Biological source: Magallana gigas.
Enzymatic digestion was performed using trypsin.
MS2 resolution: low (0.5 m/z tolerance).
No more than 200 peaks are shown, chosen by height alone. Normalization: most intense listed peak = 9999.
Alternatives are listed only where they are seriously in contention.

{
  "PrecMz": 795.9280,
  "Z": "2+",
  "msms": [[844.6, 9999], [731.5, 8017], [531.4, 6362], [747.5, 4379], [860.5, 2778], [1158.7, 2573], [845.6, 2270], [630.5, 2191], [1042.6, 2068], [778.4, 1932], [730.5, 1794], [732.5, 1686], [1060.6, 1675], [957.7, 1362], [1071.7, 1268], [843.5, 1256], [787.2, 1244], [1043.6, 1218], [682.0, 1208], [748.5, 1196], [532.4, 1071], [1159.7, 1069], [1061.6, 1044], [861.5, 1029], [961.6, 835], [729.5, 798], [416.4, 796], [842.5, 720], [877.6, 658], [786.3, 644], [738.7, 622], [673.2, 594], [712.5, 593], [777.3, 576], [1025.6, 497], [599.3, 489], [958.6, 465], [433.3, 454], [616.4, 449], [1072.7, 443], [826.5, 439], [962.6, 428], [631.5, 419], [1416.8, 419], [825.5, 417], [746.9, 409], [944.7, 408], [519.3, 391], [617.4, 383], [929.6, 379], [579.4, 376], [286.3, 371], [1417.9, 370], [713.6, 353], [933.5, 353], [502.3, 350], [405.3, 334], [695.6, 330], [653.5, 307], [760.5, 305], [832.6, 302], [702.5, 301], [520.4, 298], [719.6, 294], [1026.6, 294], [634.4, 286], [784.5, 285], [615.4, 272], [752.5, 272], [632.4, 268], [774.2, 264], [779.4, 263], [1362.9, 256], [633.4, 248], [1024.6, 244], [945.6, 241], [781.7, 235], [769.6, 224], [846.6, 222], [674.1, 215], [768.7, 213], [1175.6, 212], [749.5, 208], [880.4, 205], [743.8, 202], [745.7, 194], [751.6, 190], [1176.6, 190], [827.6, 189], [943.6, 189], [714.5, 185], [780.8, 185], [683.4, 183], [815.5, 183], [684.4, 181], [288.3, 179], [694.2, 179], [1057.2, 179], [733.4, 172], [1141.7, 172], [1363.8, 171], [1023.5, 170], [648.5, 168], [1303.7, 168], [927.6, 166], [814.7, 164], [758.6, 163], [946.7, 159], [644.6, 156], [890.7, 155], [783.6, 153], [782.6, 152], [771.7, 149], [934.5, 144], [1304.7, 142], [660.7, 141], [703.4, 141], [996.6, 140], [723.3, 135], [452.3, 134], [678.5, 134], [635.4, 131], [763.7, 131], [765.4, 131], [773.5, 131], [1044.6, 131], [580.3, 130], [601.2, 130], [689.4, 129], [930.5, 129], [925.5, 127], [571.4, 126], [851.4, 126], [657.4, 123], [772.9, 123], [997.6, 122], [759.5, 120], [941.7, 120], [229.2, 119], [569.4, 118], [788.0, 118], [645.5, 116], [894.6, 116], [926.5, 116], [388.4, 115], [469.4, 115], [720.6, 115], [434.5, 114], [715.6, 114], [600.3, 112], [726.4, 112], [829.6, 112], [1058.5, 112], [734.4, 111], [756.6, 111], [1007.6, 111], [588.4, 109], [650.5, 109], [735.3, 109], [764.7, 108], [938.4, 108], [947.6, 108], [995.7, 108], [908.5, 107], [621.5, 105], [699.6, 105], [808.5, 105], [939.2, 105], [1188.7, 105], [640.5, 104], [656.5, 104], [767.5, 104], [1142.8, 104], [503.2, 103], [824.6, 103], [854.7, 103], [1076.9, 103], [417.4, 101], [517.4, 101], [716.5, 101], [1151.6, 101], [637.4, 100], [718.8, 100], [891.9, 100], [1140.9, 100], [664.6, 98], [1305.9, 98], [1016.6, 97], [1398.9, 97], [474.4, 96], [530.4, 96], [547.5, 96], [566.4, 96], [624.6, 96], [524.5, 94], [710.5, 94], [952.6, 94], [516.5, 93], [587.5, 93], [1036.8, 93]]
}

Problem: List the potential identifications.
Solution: DLGFSNIITVDQLR [high]

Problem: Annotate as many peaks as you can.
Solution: y3 at 416.4, y4 at 531.4, y5 at 630.5, y6 at 731.5, y7 at 844.6, y8 at 957.7, y9 at 1071.7, y10 at 1158.7, y11(2+) at 653.5, y12 at 1362.9, y12(2+) at 682.0, b3 at 286.3, b4 at 433.3, b6 at 634.4, b7 at 747.5, b8 at 860.5, b9 at 961.6, b10 at 1060.6, b11 at 1175.6, b13 at 1416.8, y7-H2O at 826.5, b5-H2O at 502.3, b6-H2O at 616.4, b7-H2O at 729.5, b7-NH3 at 730.5, b8-H2O at 842.5, b8-NH3 at 843.5, b10-H2O at 1042.6, a4 at 405.3, precursor-H2O(2+) at 787.2, y3 iso1 at 417.4, b4 iso1 at 434.5, b5-H2O iso1 at 503.2, y4 iso1 at 532.4, y5 iso1 at 631.5, b6 iso1 at 635.4, y6 iso1 at 732.5, b7 iso1 at 748.5, y7-H2O iso1 at 827.6, y7 iso1 at 845.6, b8 iso1 at 861.5, y8 iso1 at 958.6, b9 iso1 at 962.6, b10 iso1 at 1061.6, y9 iso1 at 1072.7, y10 iso1 at 1159.7, b11 iso1 at 1176.6, y12 iso1 at 1363.8, b13 iso1 at 1417.9